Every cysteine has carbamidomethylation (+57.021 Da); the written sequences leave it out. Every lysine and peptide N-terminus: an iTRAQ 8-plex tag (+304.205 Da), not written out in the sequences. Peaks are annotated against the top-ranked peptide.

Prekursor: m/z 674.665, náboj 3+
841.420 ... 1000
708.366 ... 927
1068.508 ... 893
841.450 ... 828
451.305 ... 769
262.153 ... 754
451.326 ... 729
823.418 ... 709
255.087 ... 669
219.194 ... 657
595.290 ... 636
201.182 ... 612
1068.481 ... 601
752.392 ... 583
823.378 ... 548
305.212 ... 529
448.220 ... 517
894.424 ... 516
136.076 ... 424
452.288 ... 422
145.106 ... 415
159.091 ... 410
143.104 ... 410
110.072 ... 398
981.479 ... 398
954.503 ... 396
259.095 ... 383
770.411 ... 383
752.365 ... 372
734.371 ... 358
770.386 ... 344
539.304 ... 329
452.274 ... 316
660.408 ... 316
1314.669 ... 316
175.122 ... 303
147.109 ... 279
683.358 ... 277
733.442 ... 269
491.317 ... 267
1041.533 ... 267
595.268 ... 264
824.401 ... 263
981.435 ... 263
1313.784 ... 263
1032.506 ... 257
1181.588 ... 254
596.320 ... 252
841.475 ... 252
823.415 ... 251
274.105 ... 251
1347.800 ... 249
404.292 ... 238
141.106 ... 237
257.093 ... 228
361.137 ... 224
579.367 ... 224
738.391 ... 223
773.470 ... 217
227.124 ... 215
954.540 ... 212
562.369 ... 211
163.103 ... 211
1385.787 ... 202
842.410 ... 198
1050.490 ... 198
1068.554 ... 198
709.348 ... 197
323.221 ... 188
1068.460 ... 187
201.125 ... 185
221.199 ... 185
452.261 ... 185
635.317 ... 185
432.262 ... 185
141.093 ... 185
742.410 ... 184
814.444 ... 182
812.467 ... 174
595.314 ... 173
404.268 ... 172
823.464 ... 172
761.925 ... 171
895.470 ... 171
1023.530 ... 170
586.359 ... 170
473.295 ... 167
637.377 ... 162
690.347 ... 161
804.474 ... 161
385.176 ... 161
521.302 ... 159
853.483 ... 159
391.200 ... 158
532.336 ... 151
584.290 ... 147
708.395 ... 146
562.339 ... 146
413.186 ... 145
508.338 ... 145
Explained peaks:
- 175.122: y1
- 262.153: y2
- 391.200: y3
- 448.220: y4
- 595.290: y5
- 708.366: y6
- 823.378: y7
- 894.424: y8
- 981.479: y9
- 1068.508: y10
- 1181.588: y11
- 452.288: b1
- 539.304: b2
- 683.358: b4
- 770.386: b5
- 841.450: b6
- 954.503: b7
- 1041.533: b8
- 1314.669: b11
- 690.347: y6-18
- 1050.490: y10-18
- 521.302: b2-18
- 752.392: b5-18
- 823.418: b6-18
- 1023.530: b8-18
- 742.410: a5
- 274.105: int SAD
- 361.137: int SSAD
Call: FSGSSAISSADLFGESR [secure, 99%]
Modified residues: only the fixed ones
Elemental formula: C80[13C]7H136N23[15N]O31
Explained intensity: 36%
Cleavages seen: 15 of 16
Species: Arachis hypogaea
Measured neutral mass: 2020.973 Da

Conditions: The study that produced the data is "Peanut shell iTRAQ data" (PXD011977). The sample is from Arachis hypogaea. The sample: run type: fraction series; material: shell; extract: high-pH reversed-phase peptide fraction; itraq channels: mixed treatment conditions. Peptides were generated by digestion with trypsin. The data come from TripleTOF 5600.